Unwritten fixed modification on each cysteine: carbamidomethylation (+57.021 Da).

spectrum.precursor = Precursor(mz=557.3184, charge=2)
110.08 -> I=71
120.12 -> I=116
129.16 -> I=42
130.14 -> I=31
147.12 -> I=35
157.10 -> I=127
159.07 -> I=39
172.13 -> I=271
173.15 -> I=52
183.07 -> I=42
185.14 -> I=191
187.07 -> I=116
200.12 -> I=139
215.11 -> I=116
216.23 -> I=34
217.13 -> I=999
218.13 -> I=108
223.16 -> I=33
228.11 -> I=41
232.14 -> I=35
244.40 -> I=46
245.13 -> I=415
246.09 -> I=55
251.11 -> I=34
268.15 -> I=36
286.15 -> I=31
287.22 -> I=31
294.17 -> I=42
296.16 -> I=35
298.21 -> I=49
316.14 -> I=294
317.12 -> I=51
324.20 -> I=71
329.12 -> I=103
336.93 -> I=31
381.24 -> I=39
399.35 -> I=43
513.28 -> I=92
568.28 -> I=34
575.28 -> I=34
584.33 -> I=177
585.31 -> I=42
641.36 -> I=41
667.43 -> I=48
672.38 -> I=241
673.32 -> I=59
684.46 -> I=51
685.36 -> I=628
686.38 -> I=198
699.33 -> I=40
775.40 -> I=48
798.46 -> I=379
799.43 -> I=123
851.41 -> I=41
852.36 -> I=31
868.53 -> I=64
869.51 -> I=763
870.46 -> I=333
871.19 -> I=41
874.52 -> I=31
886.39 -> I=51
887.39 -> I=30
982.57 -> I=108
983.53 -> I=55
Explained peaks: 185.14 (y(1)); 399.35 (y(3)); 513.28 (y(4)); 584.33 (y(5)); 685.36 (y(6)); 798.46 (y(7)); 869.51 (y(8)); 982.57 (y(9)); 245.13 (b(2)); 316.14 (b(3)); 381.24 (y(3)-H2O); 667.43 (y(6)-H2O); 851.41 (y(8)-H2O); 217.13 (a(2)); 585.31 (y(5) isotope); 686.38 (y(6) isotope); 870.46 (y(8) isotope); 983.53 (y(9) isotope)
What it could be:
#1 MLAITANTLR[Label:13C(6)15N(4)], very high
Mods: a heavy SILAC label on R10
Molecular formula: C41[13C]6H86N10[15N]4O14S
Precursor mass error: -2.6 ppm
Neutral mass: 1112.622 Da

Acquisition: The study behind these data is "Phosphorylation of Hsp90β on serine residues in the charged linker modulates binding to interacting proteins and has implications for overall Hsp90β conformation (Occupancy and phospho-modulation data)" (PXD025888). This sample is of Homo sapiens origin. Instrument for these spectra: Orbitrap Fusion. Low-resolution MS/MS; allow 0.5 m/z on fragment masses.